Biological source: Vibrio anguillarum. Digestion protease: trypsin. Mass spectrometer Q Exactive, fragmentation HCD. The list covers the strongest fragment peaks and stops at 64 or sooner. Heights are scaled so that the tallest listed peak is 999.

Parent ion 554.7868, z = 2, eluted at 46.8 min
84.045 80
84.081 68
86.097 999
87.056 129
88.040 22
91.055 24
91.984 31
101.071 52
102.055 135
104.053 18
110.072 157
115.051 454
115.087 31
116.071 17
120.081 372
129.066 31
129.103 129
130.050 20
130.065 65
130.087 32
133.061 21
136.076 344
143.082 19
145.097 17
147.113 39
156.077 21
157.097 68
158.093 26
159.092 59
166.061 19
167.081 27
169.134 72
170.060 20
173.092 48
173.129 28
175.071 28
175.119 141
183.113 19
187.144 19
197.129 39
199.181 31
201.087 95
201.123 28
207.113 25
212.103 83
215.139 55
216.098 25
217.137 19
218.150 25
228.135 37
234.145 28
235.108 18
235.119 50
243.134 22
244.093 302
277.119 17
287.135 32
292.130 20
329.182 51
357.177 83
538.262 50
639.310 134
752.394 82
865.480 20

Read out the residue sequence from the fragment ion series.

Given a precursor m/z of 554.7868 and a charge of 2+, the neutral mass equals 1107.559 Da.

y series, read from the C-terminus, starting from water plus a proton (19.018):
y1 175.119: +156.101 = R
y 538.262: +363.143 = a stretch that the mass alone does not identify
y 639.310: +101.048 = T
y 752.394: +113.084 = L/I
y 865.480: +113.086 = L/I
Taking the last y ion from MH+ leaves 243.09 = a gap that may be D + Q, or E + N, or G + W (this step gives no order)

b ions, from the N-terminus, starting at a proton (1.007):
b 115.051: +114.044 = possibly N, or G + G
b 244.093: +129.042 = E
b 357.177: +113.084 = L/I

So far the sequence reads <114.044>ELLT<363.143>R, with masses in place of the unread parts. Read L as L or I.

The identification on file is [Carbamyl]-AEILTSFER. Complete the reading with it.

Gap 114.044 -> [Carbamyl]-A (114.043)
Gap 363.143 -> SFE (363.143)
Peptide mass: 1107.556 Da (calculated).

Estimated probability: 85%
Peak assignments:
175.119 → y1
538.262 → y4
639.310 → y5
752.394 → y6
865.480 → y7
115.051 → b1
244.093 → b2
357.177 → b3
158.093 → y1-NH3
287.135 → y2-NH3
87.056 → a1
216.098 → a2
329.182 → a3
187.144 → internal-LT-CO
197.129 → internal-LT-H2O
207.113 → internal-SF-CO
215.139 → internal-LT
235.108 → internal-SF
243.134 → internal-EI
277.119 → internal-FE
84.045 → imm. E-H2O
86.097 → imm. L/I
102.055 → imm. E
120.081 → imm. F